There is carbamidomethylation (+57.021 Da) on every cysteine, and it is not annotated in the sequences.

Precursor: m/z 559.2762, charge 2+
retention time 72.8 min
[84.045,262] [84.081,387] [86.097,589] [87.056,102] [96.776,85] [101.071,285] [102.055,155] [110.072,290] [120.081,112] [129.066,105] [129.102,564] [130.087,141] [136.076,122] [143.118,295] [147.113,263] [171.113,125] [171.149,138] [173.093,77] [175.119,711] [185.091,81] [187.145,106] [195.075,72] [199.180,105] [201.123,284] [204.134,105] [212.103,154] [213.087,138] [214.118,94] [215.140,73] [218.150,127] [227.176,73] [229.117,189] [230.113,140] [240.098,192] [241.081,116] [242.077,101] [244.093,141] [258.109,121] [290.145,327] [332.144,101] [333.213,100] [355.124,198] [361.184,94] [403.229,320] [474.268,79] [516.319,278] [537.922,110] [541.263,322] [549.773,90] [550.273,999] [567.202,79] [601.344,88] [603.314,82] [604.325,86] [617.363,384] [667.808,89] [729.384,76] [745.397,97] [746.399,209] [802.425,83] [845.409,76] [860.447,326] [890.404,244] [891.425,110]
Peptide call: QENETLIDR
Posterior probability: 99%
Modified residues: none
Error: -2.9 ppm
Share of listed intensity explained: 55%
Bond coverage: 7 of 8
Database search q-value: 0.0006
Observed mass: 1116.538 Da
Fragment ions:
[84.045,262](E-H2O immonium) [84.081,387](?) [86.097,589](L/I immonium) [87.056,102](N immonium) [96.776,85](?) [101.071,285](a1+) [102.055,155](E immonium) [110.072,290](?) [120.081,112](?) [129.066,105](?) [129.102,564](?) [130.087,141](?) [136.076,122](?) [143.118,295](?) [147.113,263](?) [171.113,125](?) [171.149,138](?) [173.093,77](?) [175.119,711](y1+) [185.091,81](?) [187.145,106](int TL-CO) [195.075,72](?) [199.180,105](int LI-CO) [201.123,284](int ID-CO) [204.134,105](?) [212.103,154](?) [213.087,138](?) [214.118,94](?) [215.140,73](int TL) [218.150,127](?) [227.176,73](int LI) [229.117,189](int ID) [230.113,140](a2+) [240.098,192](b2-H2O+) [241.081,116](b2-NH3+) [242.077,101](?) [244.093,141](int EN) [258.109,121](b2+) [290.145,327](y2+) [332.144,101](?) [333.213,100](?) [355.124,198](b3-NH3+) [361.184,94](?) [403.229,320](y3+) [474.268,79](?) [516.319,278](y4+) [537.922,110](?) [541.263,322](?) [549.773,90](?) [550.273,999](p-H2O++) [567.202,79](?) [601.344,88](?) [603.314,82](?) [604.325,86](?) [617.363,384](y5+) [667.808,89](?) [729.384,76](y6-NH3+) [745.397,97](?) [746.399,209](y6+) [802.425,83](?) [845.409,76](?) [860.447,326](y7+) [890.404,244](?) [891.425,110](?)

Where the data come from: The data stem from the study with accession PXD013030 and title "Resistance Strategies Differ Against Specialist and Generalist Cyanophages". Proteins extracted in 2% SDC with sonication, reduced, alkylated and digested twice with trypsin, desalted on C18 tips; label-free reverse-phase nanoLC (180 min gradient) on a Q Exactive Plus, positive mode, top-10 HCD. Conditions of this sample: organism: Synechococcus; treatment: cyanophage infection. The sample was digested using trypsin. The data were collected using HCD fragmentation.